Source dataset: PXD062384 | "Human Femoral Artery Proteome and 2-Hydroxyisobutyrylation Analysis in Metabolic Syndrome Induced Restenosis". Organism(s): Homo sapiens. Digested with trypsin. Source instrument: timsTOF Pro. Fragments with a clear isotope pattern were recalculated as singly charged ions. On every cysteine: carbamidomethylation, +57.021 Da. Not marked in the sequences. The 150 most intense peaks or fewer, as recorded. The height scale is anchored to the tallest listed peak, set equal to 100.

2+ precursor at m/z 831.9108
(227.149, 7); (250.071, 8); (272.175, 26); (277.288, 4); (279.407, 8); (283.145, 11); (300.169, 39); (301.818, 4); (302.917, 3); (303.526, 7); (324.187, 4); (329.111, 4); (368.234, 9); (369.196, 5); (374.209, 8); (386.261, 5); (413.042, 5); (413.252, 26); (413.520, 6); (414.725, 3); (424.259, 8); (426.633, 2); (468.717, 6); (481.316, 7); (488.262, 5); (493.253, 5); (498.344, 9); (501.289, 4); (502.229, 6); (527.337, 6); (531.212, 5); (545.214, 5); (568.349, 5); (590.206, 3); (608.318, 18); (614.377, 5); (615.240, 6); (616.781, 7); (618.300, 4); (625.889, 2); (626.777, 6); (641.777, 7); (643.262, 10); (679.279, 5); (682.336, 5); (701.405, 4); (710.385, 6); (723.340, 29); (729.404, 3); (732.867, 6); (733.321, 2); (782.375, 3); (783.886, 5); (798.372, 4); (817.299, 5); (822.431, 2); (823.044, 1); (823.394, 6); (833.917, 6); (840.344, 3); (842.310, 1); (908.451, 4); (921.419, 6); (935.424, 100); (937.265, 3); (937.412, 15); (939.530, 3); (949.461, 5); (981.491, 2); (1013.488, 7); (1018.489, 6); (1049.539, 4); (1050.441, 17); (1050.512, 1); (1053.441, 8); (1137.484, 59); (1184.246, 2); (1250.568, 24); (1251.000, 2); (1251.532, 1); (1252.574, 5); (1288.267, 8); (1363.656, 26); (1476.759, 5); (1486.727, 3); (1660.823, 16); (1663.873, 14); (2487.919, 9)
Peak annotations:
mz,ion
374.209,y4
608.318,y6
723.340,y7
935.424,y9
1050.441,y10
1137.484,y11
1250.568,y12
1363.656,y13
682.336,y13²⁺
1476.759,y14
300.169,b2
413.252,b3
616.781,y12-H2O²⁺
710.385,b6-H2O
272.175,a2
823.394,parent-NH3²⁺
Putative IDs:
  WLLLSDPDDFSAGAR | 0.99
Chemical formula: C75H111N19O24; Monoisotopic mass: 1661.8049 Da; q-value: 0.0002; Source protein: Dysferlin (DYSF, O75923); Residues: 320-334; Protein's organism: Homo sapiens; Order not fixed by the main ion series: P7-D8, F10-S11, A12-R15